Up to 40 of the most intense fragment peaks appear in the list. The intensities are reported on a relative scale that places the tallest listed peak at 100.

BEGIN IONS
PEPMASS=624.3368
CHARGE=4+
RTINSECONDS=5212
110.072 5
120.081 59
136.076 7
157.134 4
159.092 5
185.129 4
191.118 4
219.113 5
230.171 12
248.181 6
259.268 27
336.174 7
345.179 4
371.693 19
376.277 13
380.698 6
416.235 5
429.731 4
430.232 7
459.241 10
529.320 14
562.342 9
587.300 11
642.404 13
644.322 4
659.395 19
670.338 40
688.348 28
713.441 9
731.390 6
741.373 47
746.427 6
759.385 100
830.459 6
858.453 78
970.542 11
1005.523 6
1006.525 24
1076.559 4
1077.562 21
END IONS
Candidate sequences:
1. [TMT6plex]-DAIIAQEYLTNWTSPGEK[TMT6plex] [confident, 99%]
PTMs: a TMT 6/10/11-plex tag on the N-terminus and a TMT 6/10/11-plex tag on K18 | Molecular formula: C107[13C]8H178N24[15N]2O35 | Calculated monoisotopic mass: 2493.3157 Da | Error: +1.0 ppm | Backbone bonds with an ion: 9 of 17 | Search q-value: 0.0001 | Organism: Bacillus subtilis | Precursor neutral mass: 2493.318 Da
Assigned peaks: 136.076: Y immonium, 159.092: W immonium, 230.171: tag ion, 376.277: y1, 416.235: b2, 529.320: b3, 562.342: y3, 642.404: b4, 659.395: y4, 713.441: b5, 746.427: y5, 970.542: b7

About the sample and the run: The sample is from Bacillus subtilis PY79. Experimental condition: strain: PY79; material: mature spores; extract: high pH reversed-phase peptide fraction; fraction: 5. The protein sample was treated with trypsin for digestion. The experiment used Orbitrap Fusion as its mass spectrometer.